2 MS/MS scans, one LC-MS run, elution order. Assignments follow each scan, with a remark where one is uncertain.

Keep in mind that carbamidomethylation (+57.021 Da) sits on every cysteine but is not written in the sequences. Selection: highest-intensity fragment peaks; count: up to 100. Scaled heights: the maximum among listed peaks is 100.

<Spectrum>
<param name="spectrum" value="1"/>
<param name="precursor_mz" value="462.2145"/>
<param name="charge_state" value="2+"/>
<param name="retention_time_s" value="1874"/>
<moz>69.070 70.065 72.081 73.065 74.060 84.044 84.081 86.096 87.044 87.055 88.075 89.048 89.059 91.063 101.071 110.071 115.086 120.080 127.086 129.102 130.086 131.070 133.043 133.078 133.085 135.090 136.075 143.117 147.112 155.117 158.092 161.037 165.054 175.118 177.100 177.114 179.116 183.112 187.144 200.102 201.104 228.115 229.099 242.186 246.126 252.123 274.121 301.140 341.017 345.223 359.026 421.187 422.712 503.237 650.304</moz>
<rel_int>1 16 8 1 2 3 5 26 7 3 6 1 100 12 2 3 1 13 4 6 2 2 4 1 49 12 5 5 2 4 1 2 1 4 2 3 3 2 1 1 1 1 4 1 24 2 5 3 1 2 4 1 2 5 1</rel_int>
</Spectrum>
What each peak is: -
Putative peptide: unidentified
Precursor neutral mass: 922.414 Da

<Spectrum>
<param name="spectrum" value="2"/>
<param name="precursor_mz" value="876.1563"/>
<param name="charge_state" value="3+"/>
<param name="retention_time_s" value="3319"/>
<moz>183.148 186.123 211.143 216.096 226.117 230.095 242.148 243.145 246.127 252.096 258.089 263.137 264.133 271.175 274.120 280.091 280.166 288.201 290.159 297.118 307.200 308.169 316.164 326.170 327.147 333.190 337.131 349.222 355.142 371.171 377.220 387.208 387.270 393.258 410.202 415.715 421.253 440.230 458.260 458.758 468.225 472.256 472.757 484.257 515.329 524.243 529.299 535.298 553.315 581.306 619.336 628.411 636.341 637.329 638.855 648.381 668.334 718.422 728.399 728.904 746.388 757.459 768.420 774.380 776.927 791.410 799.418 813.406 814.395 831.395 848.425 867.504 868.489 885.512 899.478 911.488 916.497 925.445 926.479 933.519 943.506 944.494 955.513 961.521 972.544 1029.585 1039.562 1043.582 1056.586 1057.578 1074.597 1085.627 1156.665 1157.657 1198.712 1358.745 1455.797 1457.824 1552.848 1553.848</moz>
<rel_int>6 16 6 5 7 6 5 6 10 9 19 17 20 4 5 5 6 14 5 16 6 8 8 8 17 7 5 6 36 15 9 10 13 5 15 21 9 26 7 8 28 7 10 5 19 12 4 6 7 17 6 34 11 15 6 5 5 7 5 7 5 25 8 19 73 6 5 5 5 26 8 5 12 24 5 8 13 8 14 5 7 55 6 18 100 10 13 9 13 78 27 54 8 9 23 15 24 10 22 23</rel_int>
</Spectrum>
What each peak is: -
Putative peptide: unassigned
Precursor neutral mass: 2625.447 Da

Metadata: The digest was prepared with trypsin. Peptides were fragmented with HCD.